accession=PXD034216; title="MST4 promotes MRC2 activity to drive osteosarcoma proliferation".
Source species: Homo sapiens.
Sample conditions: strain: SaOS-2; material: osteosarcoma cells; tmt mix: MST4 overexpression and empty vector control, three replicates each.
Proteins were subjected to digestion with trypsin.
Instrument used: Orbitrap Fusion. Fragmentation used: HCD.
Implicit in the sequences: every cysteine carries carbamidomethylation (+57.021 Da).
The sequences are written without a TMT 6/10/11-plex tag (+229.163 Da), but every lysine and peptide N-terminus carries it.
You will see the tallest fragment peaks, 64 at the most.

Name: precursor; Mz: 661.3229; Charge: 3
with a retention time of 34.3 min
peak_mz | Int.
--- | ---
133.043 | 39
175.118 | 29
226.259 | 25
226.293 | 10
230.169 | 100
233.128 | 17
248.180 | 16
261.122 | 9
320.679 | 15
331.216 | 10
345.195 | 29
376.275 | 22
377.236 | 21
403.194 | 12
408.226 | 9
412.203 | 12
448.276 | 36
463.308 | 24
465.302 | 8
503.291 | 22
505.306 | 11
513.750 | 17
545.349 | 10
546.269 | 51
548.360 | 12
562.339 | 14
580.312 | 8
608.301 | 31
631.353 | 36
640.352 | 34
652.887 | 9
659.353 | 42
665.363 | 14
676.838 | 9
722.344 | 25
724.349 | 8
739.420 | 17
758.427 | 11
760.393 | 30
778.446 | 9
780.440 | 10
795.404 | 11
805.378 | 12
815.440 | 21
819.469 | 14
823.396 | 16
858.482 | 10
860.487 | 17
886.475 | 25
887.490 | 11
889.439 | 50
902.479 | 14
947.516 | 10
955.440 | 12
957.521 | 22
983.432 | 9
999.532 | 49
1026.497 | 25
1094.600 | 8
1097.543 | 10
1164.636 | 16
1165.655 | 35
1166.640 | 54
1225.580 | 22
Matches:
1. FACNTCPYVHNITR: 0.99
Modified residues: only the fixed ones
Monoisotopic mass: 1980.9501 Da
Explained intensity: 36%
Bonds covered: 11 of 13
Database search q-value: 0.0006
Protein: DNA-directed RNA polymerase III subunit RPC10 (POLR3K, Q9Y2Y1)
Organism: Homo sapiens
Observed mass: 1980.947 Da
Order not shown by the fragments: N11-T13
Assignments: 175.118 y1, 503.291 y4, 640.352 y5, 320.679 y5^2, 739.420 y6, 902.479 y7, 999.532 y8, 377.236 b1, 448.276 b2, 608.301 b3, 722.344 b4, 823.396 b5, 983.432 b6, 805.378 b5-H2O, 580.312 a3, 795.404 a5, 133.043 imm C(cam), 230.169 tag ion